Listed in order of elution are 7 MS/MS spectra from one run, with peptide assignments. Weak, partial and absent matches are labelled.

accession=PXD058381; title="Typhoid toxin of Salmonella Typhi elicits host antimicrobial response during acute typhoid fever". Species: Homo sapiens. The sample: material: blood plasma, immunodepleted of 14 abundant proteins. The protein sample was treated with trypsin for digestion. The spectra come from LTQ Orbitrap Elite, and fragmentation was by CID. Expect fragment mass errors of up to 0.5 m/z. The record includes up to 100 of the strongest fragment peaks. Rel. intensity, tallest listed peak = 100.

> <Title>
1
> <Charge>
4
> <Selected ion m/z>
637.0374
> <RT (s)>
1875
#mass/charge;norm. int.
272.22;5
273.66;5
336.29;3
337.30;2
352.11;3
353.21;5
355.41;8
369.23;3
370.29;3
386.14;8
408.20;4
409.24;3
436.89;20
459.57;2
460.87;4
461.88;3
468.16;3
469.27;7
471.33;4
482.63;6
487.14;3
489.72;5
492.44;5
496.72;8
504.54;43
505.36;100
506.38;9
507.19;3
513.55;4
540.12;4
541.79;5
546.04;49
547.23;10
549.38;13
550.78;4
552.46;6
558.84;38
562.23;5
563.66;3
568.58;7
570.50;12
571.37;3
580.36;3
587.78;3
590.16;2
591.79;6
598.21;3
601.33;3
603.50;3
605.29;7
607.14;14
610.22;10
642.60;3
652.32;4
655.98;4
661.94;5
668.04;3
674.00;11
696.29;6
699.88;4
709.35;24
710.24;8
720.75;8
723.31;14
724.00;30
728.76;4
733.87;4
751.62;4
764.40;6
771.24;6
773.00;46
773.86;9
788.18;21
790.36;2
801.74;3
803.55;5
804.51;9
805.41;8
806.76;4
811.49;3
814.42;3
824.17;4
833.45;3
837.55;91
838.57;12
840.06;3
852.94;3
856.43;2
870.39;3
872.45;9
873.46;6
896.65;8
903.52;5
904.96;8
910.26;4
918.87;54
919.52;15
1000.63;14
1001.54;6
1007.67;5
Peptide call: unidentified

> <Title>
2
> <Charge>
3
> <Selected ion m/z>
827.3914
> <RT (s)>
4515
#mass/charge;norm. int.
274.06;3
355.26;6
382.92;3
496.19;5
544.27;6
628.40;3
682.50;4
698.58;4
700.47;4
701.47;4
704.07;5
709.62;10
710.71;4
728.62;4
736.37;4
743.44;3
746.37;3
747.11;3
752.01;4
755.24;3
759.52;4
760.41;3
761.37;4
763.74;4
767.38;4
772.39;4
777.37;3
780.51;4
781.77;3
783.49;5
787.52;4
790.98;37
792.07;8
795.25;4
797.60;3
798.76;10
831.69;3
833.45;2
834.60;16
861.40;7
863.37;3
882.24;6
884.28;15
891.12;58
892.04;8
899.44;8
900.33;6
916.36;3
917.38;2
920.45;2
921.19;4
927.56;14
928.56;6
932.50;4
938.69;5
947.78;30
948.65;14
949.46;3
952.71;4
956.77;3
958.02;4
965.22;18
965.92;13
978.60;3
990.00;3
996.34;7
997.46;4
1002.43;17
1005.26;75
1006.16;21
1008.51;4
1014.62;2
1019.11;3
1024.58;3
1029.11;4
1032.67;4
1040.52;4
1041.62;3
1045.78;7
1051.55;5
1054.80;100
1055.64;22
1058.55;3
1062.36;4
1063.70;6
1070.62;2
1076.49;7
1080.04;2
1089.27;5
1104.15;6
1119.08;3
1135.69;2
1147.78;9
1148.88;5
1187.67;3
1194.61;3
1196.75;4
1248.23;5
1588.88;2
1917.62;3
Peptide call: ADSVVDLLSYNVQGSGETTYD[-18.0106]HK (prob. 50%) / ADSVVDLLSYNVQGSGETT[-18.0106]YDHK (prob. 15%) / ADSVVDLLSYNVQGSGET[-18.0106]TYDHK (prob. 15%) / none of these (prob. 20%)
Same sequence; the site is what is uncertain.
Fragment matches (best match): 274.06 (b3), 355.26 (b4-H2O), 544.27 (y4), 709.62 (y13^2), 746.37 (y6), 790.98 (y14^2), 834.60 (y15^2), 891.12 (y16^2), 932.50 (y8), 947.78 (y17^2), 1002.43 (y9-NH3), 1005.26 (y18^2), 1054.80 (y19^2), 1058.55 (y10-H2O), 1063.70 (b10), 1076.49 (y10), 1104.15 (y20^2), 1147.78 (y21^2)

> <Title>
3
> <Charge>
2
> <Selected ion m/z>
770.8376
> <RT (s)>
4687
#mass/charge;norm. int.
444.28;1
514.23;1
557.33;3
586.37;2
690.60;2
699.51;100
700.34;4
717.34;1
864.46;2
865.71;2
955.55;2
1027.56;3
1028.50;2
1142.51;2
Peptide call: [+27.9949]-DVRDYFMPC[+57.0215]PGR (prob. 90%)
Elemental formula: C66H97N19O20S2 | Calculated mass: 1539.6599 Da | Precursor mass error: +0.5 ppm | Source protein: Hemopexin (HPX, P02790) | Species: Homo sapiens
Fragment matches: 586.37 (y5), 699.51 (y11^2), 955.55 (b7), 1027.56 (y8), 1028.50 (y8+i)

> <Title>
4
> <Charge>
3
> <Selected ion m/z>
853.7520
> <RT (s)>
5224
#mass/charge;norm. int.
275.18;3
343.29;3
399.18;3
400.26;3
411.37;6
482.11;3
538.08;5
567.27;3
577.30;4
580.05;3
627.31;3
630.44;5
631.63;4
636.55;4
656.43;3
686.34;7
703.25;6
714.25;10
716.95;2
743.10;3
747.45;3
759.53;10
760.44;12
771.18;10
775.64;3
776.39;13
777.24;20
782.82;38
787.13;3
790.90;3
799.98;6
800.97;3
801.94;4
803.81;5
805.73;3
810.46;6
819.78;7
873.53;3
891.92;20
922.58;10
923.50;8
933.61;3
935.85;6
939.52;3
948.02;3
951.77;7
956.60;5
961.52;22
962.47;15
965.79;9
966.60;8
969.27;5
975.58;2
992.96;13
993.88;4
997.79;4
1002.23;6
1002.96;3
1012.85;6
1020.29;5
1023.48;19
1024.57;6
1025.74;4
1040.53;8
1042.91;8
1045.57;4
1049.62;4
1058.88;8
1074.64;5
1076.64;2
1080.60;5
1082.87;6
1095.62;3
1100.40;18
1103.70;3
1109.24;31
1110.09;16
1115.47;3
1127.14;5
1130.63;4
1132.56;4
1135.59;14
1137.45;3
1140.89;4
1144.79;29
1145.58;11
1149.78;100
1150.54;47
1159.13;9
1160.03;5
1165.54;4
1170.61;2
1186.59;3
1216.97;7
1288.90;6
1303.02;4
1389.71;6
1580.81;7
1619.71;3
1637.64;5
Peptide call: [+27.9949]-SVPPSASHVAPTETFTYEWTVPK (prob. 65%) / SVPPS[+27.9949]ASHVAPTETFTYEWTVPK (prob. 10%) / S[+27.9949]VPPSASHVAPTETFTYEWTVPK (prob. 5%) / none of these (prob. 20%)
Same sequence; the site is what is uncertain.
Fragment matches (best match): 343.29 (y3), 567.27 (b6), 630.44 (y5), 759.53 (y6), 782.82 (y21^3), 799.98 (y13^2), 891.92 (b17-H2O^2), 922.58 (y7), 961.52 (b10), 962.47 (b10+i), 965.79 (b18^2), 1023.48 (y8), 1024.57 (y8+i), 1109.24 (b20^2), 1149.78 (b21-H2O^2), 1170.61 (y9), 1389.71 (b14)

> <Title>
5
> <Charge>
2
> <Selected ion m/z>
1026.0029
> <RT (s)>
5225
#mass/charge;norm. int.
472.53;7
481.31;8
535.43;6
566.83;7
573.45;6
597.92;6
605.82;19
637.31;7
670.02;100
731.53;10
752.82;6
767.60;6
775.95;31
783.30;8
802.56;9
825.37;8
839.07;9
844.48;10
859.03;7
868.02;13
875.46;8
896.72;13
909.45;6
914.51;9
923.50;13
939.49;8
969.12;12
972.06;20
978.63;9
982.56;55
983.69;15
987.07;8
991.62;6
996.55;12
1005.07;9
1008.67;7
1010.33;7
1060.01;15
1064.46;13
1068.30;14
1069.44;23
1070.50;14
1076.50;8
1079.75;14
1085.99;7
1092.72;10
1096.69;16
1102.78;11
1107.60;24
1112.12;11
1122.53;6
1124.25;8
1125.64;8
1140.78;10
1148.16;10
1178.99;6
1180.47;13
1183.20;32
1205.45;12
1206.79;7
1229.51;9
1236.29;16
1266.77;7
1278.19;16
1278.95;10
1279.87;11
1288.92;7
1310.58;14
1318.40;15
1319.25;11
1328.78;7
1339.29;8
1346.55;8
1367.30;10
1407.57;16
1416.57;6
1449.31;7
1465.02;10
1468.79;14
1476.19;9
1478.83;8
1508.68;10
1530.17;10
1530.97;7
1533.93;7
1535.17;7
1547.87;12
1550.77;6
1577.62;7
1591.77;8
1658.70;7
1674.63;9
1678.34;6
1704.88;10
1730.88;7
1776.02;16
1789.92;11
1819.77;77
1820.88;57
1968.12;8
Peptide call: [+27.9949]-C[+57.0215]QPSPDEARPLQALLDGR (prob. 75%) / none of these (prob. 25%)
Fragment matches: 573.45 (y5), 670.02 (y12^2), 775.95 (y14^2), 825.37 (b7-NH3), 859.03 (y16-H2O^2), 868.02 (y16^2), 982.56 (y9), 983.69 (y9+i), 1069.44 (b9), 1070.50 (b9+i), 1407.57 (b12), 1478.83 (b13), 1550.77 (y14), 1591.77 (b14), 1704.88 (b15), 1819.77 (b16), 1820.88 (b16+i)

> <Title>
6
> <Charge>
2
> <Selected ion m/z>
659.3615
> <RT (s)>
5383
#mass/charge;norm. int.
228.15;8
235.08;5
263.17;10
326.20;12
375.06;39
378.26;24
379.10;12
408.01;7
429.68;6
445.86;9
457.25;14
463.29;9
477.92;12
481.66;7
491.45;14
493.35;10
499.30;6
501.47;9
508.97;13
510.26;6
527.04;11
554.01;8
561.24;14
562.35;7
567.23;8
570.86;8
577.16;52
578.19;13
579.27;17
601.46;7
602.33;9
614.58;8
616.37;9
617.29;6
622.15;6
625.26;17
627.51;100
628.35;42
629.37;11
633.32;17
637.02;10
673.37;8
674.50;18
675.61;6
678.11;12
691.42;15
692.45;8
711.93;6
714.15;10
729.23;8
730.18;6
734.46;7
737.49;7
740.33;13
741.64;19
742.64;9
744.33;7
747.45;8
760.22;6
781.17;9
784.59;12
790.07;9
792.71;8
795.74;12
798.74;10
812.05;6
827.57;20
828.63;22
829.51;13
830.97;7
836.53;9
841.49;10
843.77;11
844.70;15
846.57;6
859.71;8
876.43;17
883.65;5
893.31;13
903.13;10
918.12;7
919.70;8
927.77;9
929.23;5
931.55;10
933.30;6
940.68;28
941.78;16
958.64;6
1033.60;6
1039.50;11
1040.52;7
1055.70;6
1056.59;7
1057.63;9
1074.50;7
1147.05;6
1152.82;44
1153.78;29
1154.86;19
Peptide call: [+27.9949]-HPDLSIPELLR (prob. 85%) / none of these (prob. 15%)
Elemental formula: C59H96N16O18 | Calculated mass: 1316.7089 Da | Precursor mass error: -0.3 ppm | Source protein: Afamin (AFM, P43652) | Species: Homo sapiens
Fragment matches: 263.17 (b2), 378.26 (b3), 463.29 (a4), 491.45 (b4), 577.16 (y10^2), 627.51 (y5), 628.35 (y5+i), 673.37 (b6-H2O), 691.42 (b6), 692.45 (b6+i), 827.57 (y7), 940.68 (y8), 941.78 (y8+i), 1055.70 (y9), 1152.82 (y10), 1153.78 (y10+i)

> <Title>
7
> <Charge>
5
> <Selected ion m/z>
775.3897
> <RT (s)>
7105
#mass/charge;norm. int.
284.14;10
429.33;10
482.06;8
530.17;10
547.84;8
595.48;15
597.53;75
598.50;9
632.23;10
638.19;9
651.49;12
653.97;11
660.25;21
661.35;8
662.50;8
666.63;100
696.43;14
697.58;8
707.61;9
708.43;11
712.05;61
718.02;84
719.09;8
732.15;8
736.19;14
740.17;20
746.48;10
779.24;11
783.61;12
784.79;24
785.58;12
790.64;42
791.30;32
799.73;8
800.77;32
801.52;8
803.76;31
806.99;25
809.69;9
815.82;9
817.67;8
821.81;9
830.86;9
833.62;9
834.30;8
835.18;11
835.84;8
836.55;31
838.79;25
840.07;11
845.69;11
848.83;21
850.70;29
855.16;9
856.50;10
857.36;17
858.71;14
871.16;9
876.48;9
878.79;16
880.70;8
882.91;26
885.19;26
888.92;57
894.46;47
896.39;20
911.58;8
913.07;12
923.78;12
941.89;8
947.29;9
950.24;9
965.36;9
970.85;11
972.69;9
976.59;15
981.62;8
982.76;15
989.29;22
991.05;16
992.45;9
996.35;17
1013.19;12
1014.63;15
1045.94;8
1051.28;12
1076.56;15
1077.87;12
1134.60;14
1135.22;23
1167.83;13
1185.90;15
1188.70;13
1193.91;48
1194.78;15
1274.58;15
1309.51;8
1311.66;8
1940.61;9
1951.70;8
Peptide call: no peptide assigned